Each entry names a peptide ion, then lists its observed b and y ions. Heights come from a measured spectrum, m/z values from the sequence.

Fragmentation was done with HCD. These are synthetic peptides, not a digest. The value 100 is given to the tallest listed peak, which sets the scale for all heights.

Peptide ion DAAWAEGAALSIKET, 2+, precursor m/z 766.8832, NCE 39
> 187.0713,100.0 = b2
> 258.1085,50.0 = b3
> 377.2031,49.0 = y3
> 444.1878,16.0 = b4
> 515.2249,14.0 = b5
> 577.3192,10.0 = y5
> 120.0655,6.0 = y1
> 490.2871,6.0 = y4
> 1089.5786,5.0 = y11
> 690.4033,4.0 = y6
> 889.4989,4.0 = y9
> 761.4404,3.0 = y7
> 1018.5415,3.0 = y10
> 249.1081,2.0 = y2
> 701.2889,2.0 = b7
> 772.3260,2.0 = b8
> 644.2675,1.0 = b6

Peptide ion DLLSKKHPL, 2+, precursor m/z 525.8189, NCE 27
> 229.1547,100.0 = y2
> 411.7634,47.0 = y7++
> 709.4355,32.0 = y6
> 229.1183,30.0 = b2
> 468.3055,30.0 = y8++
> 822.5196,23.0 = y7
> 366.2136,13.0 = y3
> 685.4243,13.0 = b6
> 342.2024,9.0 = b3
> 460.2716,9.0 = b8++
> 494.3085,9.0 = y4
> 622.4035,7.0 = y5
> 355.2214,6.0 = y6++
> 429.2344,6.0 = b4
> 132.1019,2.0 = y1
> 557.3293,2.0 = b5

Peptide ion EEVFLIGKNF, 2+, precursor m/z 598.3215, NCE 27
> 465.2456,100.0 = y4
> 259.0925,79.0 = b2
> 578.3297,68.0 = y5
> 358.1609,39.0 = b3
> 691.4138,39.0 = y6
> 838.4822,37.0 = y7
> 280.1292,22.0 = y2
> 166.0863,18.0 = y1
> 618.3134,15.0 = b5
> 408.2242,14.0 = y3
> 505.2293,14.0 = b4
> 937.5505,14.0 = y8
> 731.3974,5.0 = b6
> 1030.5568,5.0 = b9
> 419.7447,3.0 = y7++
> 469.2789,2.0 = y8++
> 346.2105,1.0 = y6++

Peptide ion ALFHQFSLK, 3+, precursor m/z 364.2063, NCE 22
> 453.7452,100.0 = y7++
> 380.2110,42.0 = y6++
> 510.2873,20.0 = y8++
> 622.3559,12.0 = y5
> 185.1284,11.0 = b2
> 147.1128,7.0 = y1
> 494.2973,4.0 = y4
> 759.4148,4.0 = y6
> 347.2289,3.0 = y3
> 260.1969,2.0 = y2

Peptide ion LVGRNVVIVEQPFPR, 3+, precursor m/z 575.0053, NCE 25
> 516.2929,100.0 = y4
> 851.5461,50.0 = b8
> 738.4621,48.0 = b7
> 773.3940,43.0 = y6
> 644.3515,32.0 = y5
> 872.4625,30.0 = y7
> 426.2823,25.0 = b4
> 639.3937,22.0 = b6
> 985.5466,22.0 = y8
> 369.7347,19.0 = b7++
> 950.6146,17.0 = b9
> 258.6501,16.0 = y4++
> 755.9281,16.0 = y13++
> 475.8109,12.0 = b9++
> 213.1598,10.0 = b2
> 320.2005,10.0 = b6++
> 272.1717,9.0 = y2
> 540.3253,9.0 = b5
> 1079.6571,8.0 = b10
> 419.2401,4.0 = y3
> 436.7349,4.0 = y7++
> 1207.7157,4.0 = b11
> 387.2007,3.0 = y6++
> 493.2769,3.0 = y8++
> 604.3615,3.0 = b11++
> 805.4623,3.0 = y14++
> 175.1190,2.0 = y1
> 322.6794,2.0 = y5++

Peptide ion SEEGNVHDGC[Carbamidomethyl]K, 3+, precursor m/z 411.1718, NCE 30
> 616.2508,100.0 = y5
> 443.6954,59.0 = y8++
> 479.1919,56.0 = y4
> 217.0819,55.0 = b2
> 364.1649,49.0 = y3
> 508.2167,37.0 = y9++
> 147.1128,23.0 = y1
> 715.3192,20.0 = y6
> 358.1632,16.0 = y6++
> 886.3836,13.0 = y8
> 415.1847,11.0 = y7++
> 307.1435,10.0 = y2
> 829.3621,6.0 = y7
> 572.7380,1.0 = y10++

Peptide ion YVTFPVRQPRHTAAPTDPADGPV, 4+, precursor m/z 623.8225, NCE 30
> 969.5027,100.0 = b17++
> 215.1390,74.0 = y2
> 812.9390,51.0 = b14++
> 646.6709,41.0 = b17+++
> 272.1605,22.0 = y3
> 263.1390,16.0 = b2
> 777.4204,11.0 = b13++
> 760.0503,9.0 = b21+++
> 911.9892,8.0 = b16++
> 741.0432,7.0 = b20+++
> 118.0863,5.0 = y1
> 387.1874,5.0 = y4
> 555.2773,5.0 = y6
> 679.0218,5.0 = b18+++
> 364.1867,4.0 = b3
> 542.2950,4.0 = b14+++
> 702.7008,3.0 = b19+++
> 1053.5476,3.0 = b19++
> 518.6160,2.0 = b13+++
> 741.9019,2.0 = b12++
> 691.3780,1.0 = b11++

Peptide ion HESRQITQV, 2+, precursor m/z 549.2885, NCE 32
> 960.5109,100.0 = y8
> 831.4683,99.0 = y7
> 490.7491,87.0 = b8++
> 267.1088,62.0 = b2
> 426.7198,49.0 = b7++
> 852.4323,34.0 = b7
> 376.1959,32.0 = b6++
> 751.3846,32.0 = b6
> 319.6539,23.0 = b5++
> 638.3005,15.0 = b5
> 246.1448,13.0 = y2
> 510.2419,10.0 = b4
> 347.1925,9.0 = y3
> 980.4908,9.0 = b8
> 118.0863,5.0 = y1
> 744.4363,5.0 = y6
> 255.6246,2.0 = b4++
> 354.1408,2.0 = b3

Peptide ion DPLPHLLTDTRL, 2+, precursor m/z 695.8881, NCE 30
> 533.3062,100.0 = y9++
> 389.2507,45.0 = y3
> 638.3746,44.0 = y11++
> 1065.6051,38.0 = y9
> 831.4935,23.0 = y7
> 484.7798,22.0 = y8++
> 718.4094,21.0 = y6
> 213.0870,12.0 = b2
> 605.3253,10.0 = y5
> 589.8482,8.0 = y10++
> 326.1711,7.0 = b3
> 968.5524,7.0 = y8
> 1002.5255,6.0 = b9
> 673.3668,5.0 = b6
> 887.4985,5.0 = b8
> 504.2776,3.0 = y4
> 423.2238,2.0 = b4
> 560.2827,2.0 = b5
> 786.4509,2.0 = b7
> 1178.6892,2.0 = y10
> 630.3408,1.0 = b11++